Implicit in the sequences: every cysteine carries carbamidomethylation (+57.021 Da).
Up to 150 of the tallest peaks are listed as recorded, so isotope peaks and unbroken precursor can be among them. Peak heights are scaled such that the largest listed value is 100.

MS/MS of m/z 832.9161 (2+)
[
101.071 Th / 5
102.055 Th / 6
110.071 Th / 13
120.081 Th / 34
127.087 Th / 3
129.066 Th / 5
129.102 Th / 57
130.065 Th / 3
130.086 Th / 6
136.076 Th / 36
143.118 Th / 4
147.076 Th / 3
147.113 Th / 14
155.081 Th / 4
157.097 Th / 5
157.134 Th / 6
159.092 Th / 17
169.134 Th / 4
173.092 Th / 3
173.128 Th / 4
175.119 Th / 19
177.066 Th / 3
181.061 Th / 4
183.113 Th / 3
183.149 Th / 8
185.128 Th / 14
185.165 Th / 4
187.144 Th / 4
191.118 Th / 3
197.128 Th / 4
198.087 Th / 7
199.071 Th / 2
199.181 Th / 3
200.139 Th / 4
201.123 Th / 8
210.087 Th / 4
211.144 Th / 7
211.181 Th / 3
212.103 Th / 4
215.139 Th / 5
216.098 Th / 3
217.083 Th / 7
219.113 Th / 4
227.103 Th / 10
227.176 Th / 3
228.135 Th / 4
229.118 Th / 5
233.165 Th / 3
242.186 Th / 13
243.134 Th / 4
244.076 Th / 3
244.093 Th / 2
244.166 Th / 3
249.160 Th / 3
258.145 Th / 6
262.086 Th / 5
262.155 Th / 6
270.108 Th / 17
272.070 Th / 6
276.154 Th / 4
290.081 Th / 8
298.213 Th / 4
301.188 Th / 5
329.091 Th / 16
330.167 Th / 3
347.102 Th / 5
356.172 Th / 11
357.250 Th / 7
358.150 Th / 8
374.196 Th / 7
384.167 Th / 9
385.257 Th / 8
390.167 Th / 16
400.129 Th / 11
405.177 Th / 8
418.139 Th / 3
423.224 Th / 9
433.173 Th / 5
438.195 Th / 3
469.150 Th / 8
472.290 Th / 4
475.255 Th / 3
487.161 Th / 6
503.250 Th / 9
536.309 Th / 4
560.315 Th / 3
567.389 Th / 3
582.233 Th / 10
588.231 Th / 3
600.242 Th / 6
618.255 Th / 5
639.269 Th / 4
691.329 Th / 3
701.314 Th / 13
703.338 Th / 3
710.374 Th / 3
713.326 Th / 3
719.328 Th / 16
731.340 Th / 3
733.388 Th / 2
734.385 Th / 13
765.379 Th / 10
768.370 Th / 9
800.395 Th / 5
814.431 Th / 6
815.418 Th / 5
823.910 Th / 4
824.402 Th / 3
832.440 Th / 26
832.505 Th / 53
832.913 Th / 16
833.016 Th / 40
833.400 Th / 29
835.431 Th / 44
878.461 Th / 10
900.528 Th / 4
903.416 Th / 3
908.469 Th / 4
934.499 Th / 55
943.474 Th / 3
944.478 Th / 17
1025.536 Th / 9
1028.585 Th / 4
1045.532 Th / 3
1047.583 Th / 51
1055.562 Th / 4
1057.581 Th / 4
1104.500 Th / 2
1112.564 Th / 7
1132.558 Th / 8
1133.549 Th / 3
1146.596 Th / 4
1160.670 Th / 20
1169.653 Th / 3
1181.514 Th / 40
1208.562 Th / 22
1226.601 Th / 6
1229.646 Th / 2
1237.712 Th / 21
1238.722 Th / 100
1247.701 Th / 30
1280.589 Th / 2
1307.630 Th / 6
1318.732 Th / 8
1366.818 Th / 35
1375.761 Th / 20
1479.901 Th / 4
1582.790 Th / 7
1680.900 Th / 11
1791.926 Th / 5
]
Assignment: ECGASLLVTDFSPLR
How sure: 0.99
Alternatives: -
Monoisotopic mass: 1663.8240 Da
Matched intensity: 27%
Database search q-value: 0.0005
Fragment assignments: y1 at 175.119; y3 at 385.257; y4 at 472.290; y6 at 734.385; y7 at 835.431; y8 at 934.499; y9 at 1047.583; y10 at 1160.670; y11 at 1247.701; y12 at 1318.732; y13 at 1375.761; b2 at 290.081; b3 at 347.102; b4 at 418.139; b6 at 618.255; b7 at 731.340; b12 at 1280.589; b2-H2O at 272.070; b3-H2O at 329.091; b4-H2O at 400.129; b5-H2O at 487.161; b6-H2O at 600.242; b7-H2O at 713.326; a1 at 102.055; a2 at 262.086; precursor-H2O++ at 823.910; int GAS-H2O at 198.087; int GAS at 216.098; imm. F at 120.081

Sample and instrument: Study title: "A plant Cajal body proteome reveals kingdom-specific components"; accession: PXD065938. The biological source of the sample is Nicotiana benthamiana. Sample details: material: leaf nuclear fractions and isolated Cajal bodies; extract: fluorescence-activated sorted nuclei and particles, crosslink reversed; method: label-free, Orbitrap Exploris 480, top20 HCD; pooled peak list. Proteins were subjected to digestion with trypsin. Processing: isotope clusters collapsed and converted to charge 1; other peaks left as measured.